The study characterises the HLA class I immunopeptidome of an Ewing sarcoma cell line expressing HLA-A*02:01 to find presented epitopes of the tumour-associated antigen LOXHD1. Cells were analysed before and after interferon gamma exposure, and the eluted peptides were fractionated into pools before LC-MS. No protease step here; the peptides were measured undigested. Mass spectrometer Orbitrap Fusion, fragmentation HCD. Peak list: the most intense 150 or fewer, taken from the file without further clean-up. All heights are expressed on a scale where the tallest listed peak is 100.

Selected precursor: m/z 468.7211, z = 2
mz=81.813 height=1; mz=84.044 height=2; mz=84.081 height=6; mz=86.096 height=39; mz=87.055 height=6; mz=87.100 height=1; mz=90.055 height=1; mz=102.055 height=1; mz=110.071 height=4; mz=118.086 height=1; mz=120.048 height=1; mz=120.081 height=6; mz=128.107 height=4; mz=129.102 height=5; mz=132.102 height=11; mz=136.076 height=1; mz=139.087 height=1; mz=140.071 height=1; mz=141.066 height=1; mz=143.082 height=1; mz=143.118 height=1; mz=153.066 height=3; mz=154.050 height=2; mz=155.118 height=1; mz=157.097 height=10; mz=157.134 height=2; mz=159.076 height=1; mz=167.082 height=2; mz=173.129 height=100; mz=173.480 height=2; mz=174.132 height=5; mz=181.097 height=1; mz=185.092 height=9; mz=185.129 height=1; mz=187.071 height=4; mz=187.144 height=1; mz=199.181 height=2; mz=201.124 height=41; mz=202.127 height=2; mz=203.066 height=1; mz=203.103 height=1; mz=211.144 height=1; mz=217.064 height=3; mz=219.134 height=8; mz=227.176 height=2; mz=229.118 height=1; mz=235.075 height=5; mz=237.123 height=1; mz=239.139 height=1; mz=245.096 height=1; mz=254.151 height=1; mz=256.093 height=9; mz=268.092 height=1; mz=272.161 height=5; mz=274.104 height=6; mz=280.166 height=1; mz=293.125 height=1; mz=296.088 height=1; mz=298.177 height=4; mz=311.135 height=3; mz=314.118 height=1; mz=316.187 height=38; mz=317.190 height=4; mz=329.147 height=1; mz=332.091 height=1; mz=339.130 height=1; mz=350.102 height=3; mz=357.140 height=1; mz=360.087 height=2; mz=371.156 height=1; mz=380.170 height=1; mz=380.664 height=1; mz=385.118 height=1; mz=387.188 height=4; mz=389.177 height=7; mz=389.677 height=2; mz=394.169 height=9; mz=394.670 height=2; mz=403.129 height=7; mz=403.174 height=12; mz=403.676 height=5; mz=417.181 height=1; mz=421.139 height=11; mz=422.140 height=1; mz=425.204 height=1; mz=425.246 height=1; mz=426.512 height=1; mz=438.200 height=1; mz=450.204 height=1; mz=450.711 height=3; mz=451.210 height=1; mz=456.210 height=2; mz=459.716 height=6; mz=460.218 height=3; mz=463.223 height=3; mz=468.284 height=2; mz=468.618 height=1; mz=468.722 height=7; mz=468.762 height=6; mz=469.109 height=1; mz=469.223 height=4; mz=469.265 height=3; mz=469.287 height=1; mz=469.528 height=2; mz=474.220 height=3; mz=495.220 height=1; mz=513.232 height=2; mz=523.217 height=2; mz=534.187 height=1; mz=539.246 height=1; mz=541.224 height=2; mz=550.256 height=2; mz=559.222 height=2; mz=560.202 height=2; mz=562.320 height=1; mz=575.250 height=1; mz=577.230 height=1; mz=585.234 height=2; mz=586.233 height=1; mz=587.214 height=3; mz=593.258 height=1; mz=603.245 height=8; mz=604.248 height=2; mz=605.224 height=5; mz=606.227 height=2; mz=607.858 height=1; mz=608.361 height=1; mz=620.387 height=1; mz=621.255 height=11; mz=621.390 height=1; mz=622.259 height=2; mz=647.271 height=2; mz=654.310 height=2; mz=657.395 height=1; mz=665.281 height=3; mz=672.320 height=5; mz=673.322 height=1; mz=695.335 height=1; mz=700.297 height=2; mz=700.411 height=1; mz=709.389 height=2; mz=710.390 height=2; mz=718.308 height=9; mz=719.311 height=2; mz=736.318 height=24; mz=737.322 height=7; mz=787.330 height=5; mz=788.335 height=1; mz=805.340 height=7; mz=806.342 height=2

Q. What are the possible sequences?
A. SLADSM(ox)PSL
Chance of being right: 0.99

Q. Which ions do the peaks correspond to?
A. imm L/I at 86.096, imm L/I isotope at 87.100, y1 at 132.102, PS-CO internal at 157.097, LA-CO internal at 157.134, AD-CO internal at 159.076, PS-H2O internal at 167.082, a2 at 173.129, a2 isotope at 174.132, PS internal at 185.092, LA internal at 185.129, AD internal at 187.071, b2 at 201.124, b2 isotope at 202.127, DS internal at 203.066, SM(ox)-H2O internal at 217.064, y2 at 219.134, SM(ox) internal at 235.075, M(ox)P internal at 245.096, b3-H2O at 254.151, ADS-H2O internal at 256.093, b3 at 272.161, ADS internal at 274.104, y3-H2O at 298.177, y3 at 316.187, y3 isotope at 317.190, DSM(ox)-H2O internal at 332.091, DSM(ox) internal at 350.102, b4 at 387.188, ADSM(ox) internal at 421.139, ADSM(ox) internal isotope at 422.140, b5-H2O at 456.210, precursor-H2O++ at 459.716, precursor-H2O++ isotope at 460.218, y4 at 463.223, precursor++ at 468.722, precursor++ isotope at 469.223, b5 at 474.220, y5 at 550.256, a6 at 593.258, b6-H2O at 603.245, b6-H2O isotope at 604.248, b6 at 621.255, b6 isotope at 622.259, y6-H2O at 647.271, b7-CH4SO at 654.310, y6 at 665.281, y7-CH4SO at 672.320, y7-CH4SO isotope at 673.322, b7-H2O at 700.297, b7 at 718.308, b7 isotope at 719.311, y7 at 736.318, y7 isotope at 737.322, b8-H2O at 787.330, b8-H2O isotope at 788.335, b8 at 805.340, b8 isotope at 806.342

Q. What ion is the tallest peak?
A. The m/z 173.129 peak is a2, meaning the first 2 residues (SL), charge 1+, minus CO.

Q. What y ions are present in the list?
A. y1, y2, y3, y4, y5, y6 and y7.